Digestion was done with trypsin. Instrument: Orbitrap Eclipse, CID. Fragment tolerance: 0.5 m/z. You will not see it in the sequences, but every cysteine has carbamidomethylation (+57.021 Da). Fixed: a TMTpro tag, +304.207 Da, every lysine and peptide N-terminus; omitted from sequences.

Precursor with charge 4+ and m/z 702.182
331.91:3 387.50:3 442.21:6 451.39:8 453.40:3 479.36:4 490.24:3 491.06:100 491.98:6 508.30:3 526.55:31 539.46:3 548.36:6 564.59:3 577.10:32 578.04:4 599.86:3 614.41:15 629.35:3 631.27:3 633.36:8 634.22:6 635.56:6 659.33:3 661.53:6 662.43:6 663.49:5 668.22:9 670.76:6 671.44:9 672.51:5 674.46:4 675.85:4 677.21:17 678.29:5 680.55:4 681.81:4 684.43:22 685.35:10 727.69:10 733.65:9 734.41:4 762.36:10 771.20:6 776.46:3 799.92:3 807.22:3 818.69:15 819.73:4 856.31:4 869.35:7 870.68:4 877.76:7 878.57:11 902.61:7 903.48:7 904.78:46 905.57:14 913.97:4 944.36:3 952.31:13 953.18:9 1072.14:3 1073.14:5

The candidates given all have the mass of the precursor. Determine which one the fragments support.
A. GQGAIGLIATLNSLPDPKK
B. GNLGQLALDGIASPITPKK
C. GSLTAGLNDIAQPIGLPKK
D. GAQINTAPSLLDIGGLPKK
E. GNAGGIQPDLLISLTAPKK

Option: E; peptide: GNAGGIQPDLLISLTAPKK.

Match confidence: confident, 99%
Annotation:
451.39 → y1+
491.06 → y3++
526.55 → y4++
577.10 → y5++
677.21 → y7++
733.65 → y8++
1073.14 → y14++
902.61 → b7+
614.41 → b10++
727.69 → b12++
818.69 → b14-H2O++
633.36 → a5+ or y6++